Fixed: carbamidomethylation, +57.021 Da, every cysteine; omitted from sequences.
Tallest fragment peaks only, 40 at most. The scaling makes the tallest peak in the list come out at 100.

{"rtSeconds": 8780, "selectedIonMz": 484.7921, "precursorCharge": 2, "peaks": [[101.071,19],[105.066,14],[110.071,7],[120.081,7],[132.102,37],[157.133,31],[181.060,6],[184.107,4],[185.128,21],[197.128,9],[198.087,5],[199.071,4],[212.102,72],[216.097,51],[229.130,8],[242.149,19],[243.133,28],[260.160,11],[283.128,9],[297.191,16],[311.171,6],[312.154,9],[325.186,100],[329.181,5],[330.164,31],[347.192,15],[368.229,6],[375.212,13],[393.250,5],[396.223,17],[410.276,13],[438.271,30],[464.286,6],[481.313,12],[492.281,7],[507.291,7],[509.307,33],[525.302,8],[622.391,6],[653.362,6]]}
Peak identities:
  101.071 immonium Q
  132.102 y1
  157.133 a2
  185.128 b2
  242.149 y2-H2O
  243.133 y2-NH3
  260.160 y2
  325.186 int PNI
  329.181 y3-H2O
  330.164 y3-NH3
  347.192 y3
  368.229 a4
  396.223 b4
  438.271 int PNII
  481.313 a5
  492.281 b5-NH3
  509.307 b5
  525.302 int PNIIS
  622.391 b6
  653.362 int PNIISQ
Putative IDs: {"LAPNIISQL": "very strong, 99%"}
PTMs: none
Elemental formula: C44H77N11O13
Precursor error: -0.6 ppm
Explained intensity: 62%
Bond coverage: 6 of 8
Protein's organism: Homo sapiens
Neutral mass: 967.570 Da
Termini: one end was not made by the enzyme

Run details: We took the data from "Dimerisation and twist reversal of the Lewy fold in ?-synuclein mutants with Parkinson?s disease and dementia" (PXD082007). Species sampled: Homo sapiens. Conditions of this sample: material: brain; extract: sarkosyl-insoluble fraction; method: label-free LC-MS/MS, Q Exactive Plus. Peptides were produced with trypsin as the protease. Tandem mass spectra were obtained by HCD.